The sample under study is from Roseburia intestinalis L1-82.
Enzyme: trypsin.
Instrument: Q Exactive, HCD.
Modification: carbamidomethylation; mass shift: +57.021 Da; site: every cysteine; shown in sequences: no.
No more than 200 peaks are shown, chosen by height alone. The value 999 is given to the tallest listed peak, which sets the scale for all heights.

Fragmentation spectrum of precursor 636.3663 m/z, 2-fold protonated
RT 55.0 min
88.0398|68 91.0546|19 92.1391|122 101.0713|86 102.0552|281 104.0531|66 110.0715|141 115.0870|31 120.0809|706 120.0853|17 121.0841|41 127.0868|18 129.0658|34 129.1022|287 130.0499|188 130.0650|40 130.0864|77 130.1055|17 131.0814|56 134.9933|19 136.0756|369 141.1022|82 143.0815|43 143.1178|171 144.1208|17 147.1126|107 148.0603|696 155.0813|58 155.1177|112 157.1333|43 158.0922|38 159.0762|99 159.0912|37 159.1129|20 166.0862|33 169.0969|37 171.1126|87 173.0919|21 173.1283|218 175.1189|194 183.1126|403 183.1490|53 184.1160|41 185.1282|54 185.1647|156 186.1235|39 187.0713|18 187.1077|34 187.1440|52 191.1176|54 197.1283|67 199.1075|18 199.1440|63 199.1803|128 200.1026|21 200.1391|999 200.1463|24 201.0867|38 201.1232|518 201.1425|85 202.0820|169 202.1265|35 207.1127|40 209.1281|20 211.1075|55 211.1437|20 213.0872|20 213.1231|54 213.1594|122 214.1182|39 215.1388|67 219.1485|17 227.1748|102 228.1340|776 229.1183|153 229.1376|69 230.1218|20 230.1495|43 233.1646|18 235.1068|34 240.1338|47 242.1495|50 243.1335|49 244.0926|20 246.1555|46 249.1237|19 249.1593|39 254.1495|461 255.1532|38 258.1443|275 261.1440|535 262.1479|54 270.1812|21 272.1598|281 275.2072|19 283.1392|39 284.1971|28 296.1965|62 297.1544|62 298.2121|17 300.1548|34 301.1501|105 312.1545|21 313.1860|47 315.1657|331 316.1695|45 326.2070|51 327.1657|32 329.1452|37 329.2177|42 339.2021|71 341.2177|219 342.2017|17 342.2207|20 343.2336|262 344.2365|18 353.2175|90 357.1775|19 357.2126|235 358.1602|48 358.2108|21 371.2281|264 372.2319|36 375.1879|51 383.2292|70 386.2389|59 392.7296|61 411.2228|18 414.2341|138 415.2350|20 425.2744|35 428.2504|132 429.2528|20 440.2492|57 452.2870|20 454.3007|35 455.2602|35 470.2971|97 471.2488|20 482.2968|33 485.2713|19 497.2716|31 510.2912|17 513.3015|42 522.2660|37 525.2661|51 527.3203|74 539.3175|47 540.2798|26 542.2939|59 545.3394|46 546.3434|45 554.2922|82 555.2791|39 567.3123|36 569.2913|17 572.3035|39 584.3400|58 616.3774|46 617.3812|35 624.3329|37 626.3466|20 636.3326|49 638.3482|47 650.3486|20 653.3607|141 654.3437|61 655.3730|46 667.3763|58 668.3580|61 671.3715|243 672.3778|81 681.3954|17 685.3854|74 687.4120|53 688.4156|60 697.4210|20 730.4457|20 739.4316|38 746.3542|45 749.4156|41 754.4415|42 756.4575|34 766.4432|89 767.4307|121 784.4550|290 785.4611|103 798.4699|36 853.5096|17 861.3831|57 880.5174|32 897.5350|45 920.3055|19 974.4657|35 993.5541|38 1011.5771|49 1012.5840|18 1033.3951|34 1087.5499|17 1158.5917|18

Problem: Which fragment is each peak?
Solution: 148.0603 = y1 +E, 261.1440 = y2 +I, 375.1879 = y3 +N, 201.1232 = b2 +IS, 272.1598 = b3 +A, 371.2281 = b4 +V, 470.2971 = b5 +V, 671.3715 = b7 +SN, 784.4550 = b8 +L, 897.5350 = b9 +I, 1011.5771 = b10 +N, 130.0499 = y1-H2O, 243.1335 = y2-H2O, 357.1775 = y3-H2O, 358.1602 = y3-NH3, 471.2488 = y4-NH3, 183.1126 = b2-H2O, 254.1495 = b3-H2O, 353.2175 = b4-H2O, 452.2870 = b5-H2O, 539.3175 = b6-H2O, 653.3607 = b7-H2O, 654.3437 = b7-NH3, 766.4432 = b8-H2O, 767.4307 = b8-NH3, 880.5174 = b9-NH3, 173.1283 = a2, 343.2336 = a4, 756.4575 = a8, 240.1338 = int(SAV-H2O), 258.1443 = int(SAV), 270.1812 = int(AVV), 283.1392 = int(VSN-H2O), 297.1544 = int(SNL-H2O), 301.1501 = int(VSN), 315.1657 = int(SNL), 341.2177 = int(NLI), 357.2126 = int(SAVV), 414.2341 = int(VSNL), 428.2504 = int(SNLI), 454.3007 = int(LINI), 455.2602 = int(NLIN), 102.0552 = imm E, 184.1160 = b2-H2O isotope, 202.1265 = b2 isotope, 255.1532 = b3-H2O isotope, 262.1479 = y2 isotope, 316.1695 = int(SNL) isotope, 342.2207 = int(NLI) isotope, 344.2365 = a4 isotope, 372.2319 = b4 isotope, 415.2350 = int(VSNL) isotope, 429.2528 = int(SNLI) isotope, 672.3778 = b7 isotope, 785.4611 = b8 isotope, 1012.5840 = b10 isotope

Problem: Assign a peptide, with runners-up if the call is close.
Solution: ISAVVSNLINIE
Estimated probability: 0.99

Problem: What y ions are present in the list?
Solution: y1, y2 and y3.

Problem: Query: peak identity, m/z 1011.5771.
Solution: m/z 1011.5771 is b10: the first 10 residues (ISAVVSNLIN), charge 1+.